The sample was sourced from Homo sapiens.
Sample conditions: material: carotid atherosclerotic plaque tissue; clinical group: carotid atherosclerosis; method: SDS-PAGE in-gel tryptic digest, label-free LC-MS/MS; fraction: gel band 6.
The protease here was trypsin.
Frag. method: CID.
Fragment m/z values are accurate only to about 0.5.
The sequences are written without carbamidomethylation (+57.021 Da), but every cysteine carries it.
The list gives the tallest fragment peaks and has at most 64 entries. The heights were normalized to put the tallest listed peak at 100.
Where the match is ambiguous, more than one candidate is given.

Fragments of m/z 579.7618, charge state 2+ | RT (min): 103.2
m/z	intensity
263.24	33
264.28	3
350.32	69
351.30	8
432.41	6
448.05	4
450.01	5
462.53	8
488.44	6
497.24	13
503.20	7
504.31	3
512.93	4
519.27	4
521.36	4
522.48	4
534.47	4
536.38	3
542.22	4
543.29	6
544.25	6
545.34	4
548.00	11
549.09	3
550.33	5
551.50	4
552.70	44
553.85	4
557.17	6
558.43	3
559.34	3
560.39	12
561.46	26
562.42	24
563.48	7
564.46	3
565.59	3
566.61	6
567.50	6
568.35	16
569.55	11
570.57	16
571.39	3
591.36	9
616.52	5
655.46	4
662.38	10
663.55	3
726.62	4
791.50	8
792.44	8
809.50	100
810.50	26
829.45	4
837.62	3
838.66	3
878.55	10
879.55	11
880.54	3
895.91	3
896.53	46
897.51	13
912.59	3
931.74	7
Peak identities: 263.24 y2 +PF | 350.32 y3 +S | 497.24 y4 +F | 568.35 y5 +A | 829.45 y7 +NM[Oxidation] | 591.36 b5 | 662.38 b6 +A | 809.50 b7 +F | 896.53 b8 +S | 550.33 y5-H2O | 791.50 b7-H2O | 792.44 b7-NH3 | 878.55 b8-H2O | 879.55 b8-NH3 | 351.30 y3 isotope | 663.55 b6 isotope | 810.50 b7 isotope | 880.54 b8-NH3 isotope | 897.51 b8 isotope
ID: VETNM[Oxidation]AFSPF
Estimated probability: 99%
Modifications: oxidation on M5 | Calculated monoisotopic mass: 1157.5063 Da | Share of listed intensity explained: 56% | Organism: Homo sapiens | Measured neutral mass: 1157.509 Da